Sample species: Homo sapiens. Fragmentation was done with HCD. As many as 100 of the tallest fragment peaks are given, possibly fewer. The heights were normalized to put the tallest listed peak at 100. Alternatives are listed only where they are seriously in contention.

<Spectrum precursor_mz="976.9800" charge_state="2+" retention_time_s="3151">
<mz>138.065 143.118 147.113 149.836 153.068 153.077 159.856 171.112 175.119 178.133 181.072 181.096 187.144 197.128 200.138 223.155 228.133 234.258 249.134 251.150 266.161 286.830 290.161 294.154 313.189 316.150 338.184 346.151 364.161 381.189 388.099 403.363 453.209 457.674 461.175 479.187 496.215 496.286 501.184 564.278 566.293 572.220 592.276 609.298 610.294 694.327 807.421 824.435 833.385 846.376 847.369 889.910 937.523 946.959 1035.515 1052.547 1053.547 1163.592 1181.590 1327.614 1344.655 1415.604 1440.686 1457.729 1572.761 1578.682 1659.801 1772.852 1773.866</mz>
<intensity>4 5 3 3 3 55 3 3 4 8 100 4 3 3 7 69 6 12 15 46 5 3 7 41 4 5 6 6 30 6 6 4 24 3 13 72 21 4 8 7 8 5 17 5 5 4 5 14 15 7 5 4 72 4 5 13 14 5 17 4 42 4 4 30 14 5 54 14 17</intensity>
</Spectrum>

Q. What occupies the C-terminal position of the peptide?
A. Leucine or isoleucine (L/I)

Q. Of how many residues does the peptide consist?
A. Number of residues: 16.

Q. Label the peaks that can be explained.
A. 153.077 a1; 181.072 b1; 200.138 internal-NL-CO; 228.133 internal-NL; 266.161 a2; 294.154 b2; 316.150 internal-ISD; 381.189 b3; 496.215 b4; 496.286 y4; 609.298 b5; 824.435 y7; 846.376 b14-NH3 2+; 937.523 y8; 1035.515 y9-NH3; 1052.547 y9; 1053.547 y9 M+1; 1163.592 y10-H2O; 1181.590 y10; 1327.614 y11-NH3; 1344.655 y11; 1457.729 y12; 1572.761 y13; 1659.801 y14

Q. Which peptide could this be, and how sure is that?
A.
#1 [+43.0058]-HISDLYEDLRDGHNLI	near certain

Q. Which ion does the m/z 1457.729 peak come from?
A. At m/z 1457.729 the ion is y12, which denotes the last 12 residues (LYEDLRDGHNLI), charge 1+.

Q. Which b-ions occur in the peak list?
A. b1, b2, b3, b4 and b5.